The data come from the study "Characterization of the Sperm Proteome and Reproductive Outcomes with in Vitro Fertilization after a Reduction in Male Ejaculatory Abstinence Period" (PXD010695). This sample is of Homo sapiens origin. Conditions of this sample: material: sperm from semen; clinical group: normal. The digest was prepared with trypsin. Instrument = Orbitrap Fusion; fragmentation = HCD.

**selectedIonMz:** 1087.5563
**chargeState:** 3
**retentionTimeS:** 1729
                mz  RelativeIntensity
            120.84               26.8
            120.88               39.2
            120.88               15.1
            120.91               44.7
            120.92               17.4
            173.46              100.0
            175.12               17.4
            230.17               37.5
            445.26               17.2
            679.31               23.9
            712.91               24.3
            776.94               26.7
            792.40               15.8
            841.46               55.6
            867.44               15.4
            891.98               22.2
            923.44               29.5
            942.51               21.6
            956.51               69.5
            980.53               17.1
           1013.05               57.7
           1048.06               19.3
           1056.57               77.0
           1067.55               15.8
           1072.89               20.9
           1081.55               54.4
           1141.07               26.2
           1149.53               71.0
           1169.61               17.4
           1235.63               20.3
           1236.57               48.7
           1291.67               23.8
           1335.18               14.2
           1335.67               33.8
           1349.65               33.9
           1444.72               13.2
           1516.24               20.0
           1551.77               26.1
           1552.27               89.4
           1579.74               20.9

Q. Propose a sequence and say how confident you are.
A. [+229.1629]-GSAFSTSISK[+229.1629]QETELSPEMISSGSWR
Assignment confidence: 99%
Other possibilities: -

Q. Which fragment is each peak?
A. 175.12 = y1, 230.17 = intact tag, 445.26 = b3, 712.91 = b10++, 776.94 = b11++, 792.40 = y7, 841.46 = b12++, 867.44 = b7, 891.98 = b13++, 923.44 = y8, 956.51 = b14++, 980.53 = b8, 1013.05 = b15++, 1048.06 = b16-NH3++, 1056.57 = b16++, 1067.55 = b9, 1081.55 = parent-H2O+++, 1141.07 = y18++, 1149.53 = y10, 1169.61 = b18++, 1236.57 = y11, 1291.67 = b20++, 1335.18 = b21++, 1335.67 = b21++ 13C, 1349.65 = y12, 1579.74 = y14

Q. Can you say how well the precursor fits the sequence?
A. Expected m/z 1087.5552; deviation +1.0 ppm.

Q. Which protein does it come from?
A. Phenylalanine--tRNA ligase alpha subunit (FARSA, Q9Y285), residues 178 to 203.

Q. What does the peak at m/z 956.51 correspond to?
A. That's b14++ at m/z 956.51, in other words the first 14 residues (GSAFSTSISKQETE), charge 2+.

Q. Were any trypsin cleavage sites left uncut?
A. Cleavage did not occur after K10; the total is 1.